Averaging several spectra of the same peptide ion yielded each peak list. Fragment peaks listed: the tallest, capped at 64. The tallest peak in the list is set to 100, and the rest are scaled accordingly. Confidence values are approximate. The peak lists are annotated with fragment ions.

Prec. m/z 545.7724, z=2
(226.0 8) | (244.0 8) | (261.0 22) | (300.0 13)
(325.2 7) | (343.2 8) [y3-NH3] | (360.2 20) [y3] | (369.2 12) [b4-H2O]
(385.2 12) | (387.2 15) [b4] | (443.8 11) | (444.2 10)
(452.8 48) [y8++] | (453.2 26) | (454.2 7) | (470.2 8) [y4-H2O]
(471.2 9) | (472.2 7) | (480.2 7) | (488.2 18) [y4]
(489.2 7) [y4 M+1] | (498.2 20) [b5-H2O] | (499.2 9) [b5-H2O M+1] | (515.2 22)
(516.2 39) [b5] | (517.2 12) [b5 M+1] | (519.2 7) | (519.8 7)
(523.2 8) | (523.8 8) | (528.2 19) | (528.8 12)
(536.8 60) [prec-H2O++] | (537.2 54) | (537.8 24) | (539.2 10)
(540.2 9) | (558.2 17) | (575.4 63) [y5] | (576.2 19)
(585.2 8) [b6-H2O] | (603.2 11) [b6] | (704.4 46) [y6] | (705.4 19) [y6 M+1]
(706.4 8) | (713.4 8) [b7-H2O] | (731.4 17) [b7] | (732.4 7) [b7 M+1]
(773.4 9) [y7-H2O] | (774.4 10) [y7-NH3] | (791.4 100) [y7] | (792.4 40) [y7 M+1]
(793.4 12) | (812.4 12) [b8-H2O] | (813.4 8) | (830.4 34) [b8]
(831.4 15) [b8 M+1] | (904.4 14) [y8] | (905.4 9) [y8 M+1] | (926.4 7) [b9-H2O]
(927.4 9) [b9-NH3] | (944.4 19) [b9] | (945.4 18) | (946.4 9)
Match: ADISESQVNK (confidence 99%)
Explained intensity: 64%
Bonds covered: 8 of 9
Residues the ladder does not order: A1-D2

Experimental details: The sample was prepared from Danio rerio. Precursors were fragmented using CID. Fragment masses are of low resolution, good to about 0.5 m/z.